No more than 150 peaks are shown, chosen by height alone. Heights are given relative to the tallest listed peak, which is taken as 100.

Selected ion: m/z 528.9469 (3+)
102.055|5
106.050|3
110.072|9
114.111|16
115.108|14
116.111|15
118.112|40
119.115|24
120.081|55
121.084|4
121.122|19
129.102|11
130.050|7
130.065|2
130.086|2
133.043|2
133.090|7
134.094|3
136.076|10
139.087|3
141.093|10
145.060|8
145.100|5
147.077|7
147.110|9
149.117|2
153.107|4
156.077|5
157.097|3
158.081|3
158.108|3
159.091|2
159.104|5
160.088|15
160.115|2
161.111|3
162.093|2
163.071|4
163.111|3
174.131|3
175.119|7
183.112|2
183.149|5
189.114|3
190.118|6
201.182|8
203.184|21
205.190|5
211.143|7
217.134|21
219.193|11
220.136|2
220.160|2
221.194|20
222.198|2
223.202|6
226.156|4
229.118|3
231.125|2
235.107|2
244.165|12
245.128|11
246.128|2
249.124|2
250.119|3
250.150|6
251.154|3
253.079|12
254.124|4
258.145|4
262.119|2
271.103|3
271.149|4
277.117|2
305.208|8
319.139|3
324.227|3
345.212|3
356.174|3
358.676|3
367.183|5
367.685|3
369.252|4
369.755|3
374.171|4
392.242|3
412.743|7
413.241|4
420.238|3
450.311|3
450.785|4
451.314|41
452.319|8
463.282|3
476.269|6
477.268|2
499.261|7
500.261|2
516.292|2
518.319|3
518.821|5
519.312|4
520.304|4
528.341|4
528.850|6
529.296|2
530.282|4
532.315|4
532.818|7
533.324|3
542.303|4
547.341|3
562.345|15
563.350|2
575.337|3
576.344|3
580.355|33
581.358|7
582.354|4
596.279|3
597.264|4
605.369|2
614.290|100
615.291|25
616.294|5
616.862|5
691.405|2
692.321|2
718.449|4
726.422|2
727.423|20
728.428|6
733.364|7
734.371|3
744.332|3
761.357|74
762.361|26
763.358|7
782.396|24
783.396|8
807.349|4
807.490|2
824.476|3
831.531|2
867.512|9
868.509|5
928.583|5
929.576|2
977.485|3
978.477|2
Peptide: NRVEDFPFEK[+304.2054] (secure)
PTMs: an iTRAQ 8-plex tag on K10 | Monoisotopic mass: 1583.8251 Da | Matched intensity: 48% | Backbone bonds with an ion: 7 of 9 | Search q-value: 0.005 | Source protein: Dipeptidase (C7M84_002357, A0A423TR38) | Location: 167-176 | Residues whose order the peaks leave open: N1-R2, V3-E4
Peaks accounted for:
* 102.055 = Imm-E
* 114.111 = reporter
* 115.108 = reporter
* 116.111 = reporter
* 118.112 = reporter
* 119.115 = reporter
* 121.122 = reporter
* 136.076 = b2^2
* 254.124 = b2-NH3
* 271.149 = b2
* 305.208 = cleaved tag
* 374.171 = internal PFE
* 412.743 = y4^2
* 413.241 = y4^2 iso1
* 451.314 = y1
* 452.319 = y1 iso1
* 499.261 = b4
* 500.261 = b4 iso1
* 562.345 = y2-H2O
* 563.350 = y2-H2O iso1
* 580.355 = y2
* 581.358 = y2 iso1
* 596.279 = b5-H2O
* 597.264 = b5-NH3
* 614.290 = b5
* 615.291 = b5 iso1
* 616.294 = b5 iso2
* 727.423 = y3
* 728.428 = y3 iso1
* 744.332 = b6-NH3
* 761.357 = b6
* 762.361 = b6 iso1
* 763.358 = b6 iso2
* 824.476 = y4

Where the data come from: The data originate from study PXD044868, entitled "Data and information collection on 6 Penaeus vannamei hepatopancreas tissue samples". Species sampled: Penaeus vannamei. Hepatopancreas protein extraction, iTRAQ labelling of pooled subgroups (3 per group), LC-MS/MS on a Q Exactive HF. Experimental condition: material: hepatopancreas; treatment: white spot syndrome virus infection; time: 12 h post infection. Peptides were generated by digestion with trypsin. Instrument of acquisition: Q Exactive HF.